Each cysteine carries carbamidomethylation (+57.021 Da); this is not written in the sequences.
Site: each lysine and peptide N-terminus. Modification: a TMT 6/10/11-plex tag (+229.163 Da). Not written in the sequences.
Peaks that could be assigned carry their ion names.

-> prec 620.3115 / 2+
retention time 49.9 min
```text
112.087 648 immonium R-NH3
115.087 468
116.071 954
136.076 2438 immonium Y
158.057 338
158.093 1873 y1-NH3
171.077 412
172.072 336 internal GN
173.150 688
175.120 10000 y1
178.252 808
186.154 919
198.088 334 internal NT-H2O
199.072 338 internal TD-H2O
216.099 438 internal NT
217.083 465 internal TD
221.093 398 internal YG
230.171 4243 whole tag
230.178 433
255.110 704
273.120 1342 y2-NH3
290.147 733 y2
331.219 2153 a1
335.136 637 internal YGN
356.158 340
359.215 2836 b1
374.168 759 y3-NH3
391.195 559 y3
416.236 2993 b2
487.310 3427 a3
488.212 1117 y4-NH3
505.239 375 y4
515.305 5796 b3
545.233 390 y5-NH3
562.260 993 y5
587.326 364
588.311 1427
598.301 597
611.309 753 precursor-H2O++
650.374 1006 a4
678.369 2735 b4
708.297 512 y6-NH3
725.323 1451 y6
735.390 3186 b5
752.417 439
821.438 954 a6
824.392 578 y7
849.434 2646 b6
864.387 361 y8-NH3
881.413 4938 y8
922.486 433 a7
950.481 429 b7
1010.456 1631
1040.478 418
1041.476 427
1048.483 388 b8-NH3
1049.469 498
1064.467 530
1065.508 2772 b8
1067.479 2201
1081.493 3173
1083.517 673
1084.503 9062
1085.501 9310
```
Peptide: EGVYGNTDR, probability 99%
Mods: only the fixed ones; Molecular formula: C49[13C]4H83N14[15N]O19; Monoisotopic mass: 1238.6094 Da; Mass error: -0.8 ppm; Share of listed intensity explained: 65%; Backbone bonds with an ion: 8 of 8; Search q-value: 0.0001; Observed mass: 1238.608 Da

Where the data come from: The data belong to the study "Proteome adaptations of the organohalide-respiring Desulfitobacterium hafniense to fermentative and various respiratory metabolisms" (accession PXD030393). Source organism: Desulfitobacterium hafniense DCB-2. Experimental condition: strain: DCB-2; material: cells; extract: OFF-Gel peptide fraction; fraction: 01. Protein cleavage by trypsin. Which instrument and fragmentation? Orbitrap Fusion Lumos and HCD.